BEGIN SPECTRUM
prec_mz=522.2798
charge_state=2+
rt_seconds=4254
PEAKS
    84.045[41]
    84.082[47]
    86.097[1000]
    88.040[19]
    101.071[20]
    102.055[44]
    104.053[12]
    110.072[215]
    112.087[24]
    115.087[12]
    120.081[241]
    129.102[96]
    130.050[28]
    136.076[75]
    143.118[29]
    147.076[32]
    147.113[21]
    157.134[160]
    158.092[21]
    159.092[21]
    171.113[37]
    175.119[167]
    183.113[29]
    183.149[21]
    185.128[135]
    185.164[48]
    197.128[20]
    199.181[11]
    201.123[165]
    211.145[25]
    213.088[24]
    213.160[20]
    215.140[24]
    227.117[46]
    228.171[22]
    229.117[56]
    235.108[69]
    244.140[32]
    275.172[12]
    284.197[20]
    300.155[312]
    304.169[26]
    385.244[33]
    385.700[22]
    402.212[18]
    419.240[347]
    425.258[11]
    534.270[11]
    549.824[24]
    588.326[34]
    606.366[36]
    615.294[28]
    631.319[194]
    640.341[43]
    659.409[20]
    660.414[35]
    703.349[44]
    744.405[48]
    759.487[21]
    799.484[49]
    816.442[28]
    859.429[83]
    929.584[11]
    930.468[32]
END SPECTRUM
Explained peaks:
imm. L/I: 86.097
imm. D: 88.040
imm. R-NH3: 112.087
imm. F: 120.081
a2: 157.134
y1-NH3: 158.092
y1: 175.119
internal LP-CO: 183.149
b2: 185.128
internal DL-CO: 201.123
internal LP: 211.145
internal PD: 213.088
internal DL: 229.117
b3: 300.155
y3-NH3: 402.212
y3: 419.240
y4: 534.270
y5: 631.319
y6: 744.405
y7: 859.429
y8: 930.468
Sequence: LADLPDPFR, probability 99%
Monoisotopic mass: 1042.5447 Da
Explained intensity: 67%
Cleavages seen: 7 of 8
Protein match: Single-stranded-DNA-specific exonuclease RecJ (recJ, Q1D3B9)
Position in protein: 52-60
Organism: Myxococcus xanthus
Order taken from the database: P7-F8

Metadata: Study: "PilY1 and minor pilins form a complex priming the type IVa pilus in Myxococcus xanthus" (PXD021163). Sample organism: Myxococcus xanthus DK 1622. Recorded for this sample: strain: DK1622 derivative. The proteins were cleaved with trypsin. The mass spectrometer used for acquisition was Q Exactive.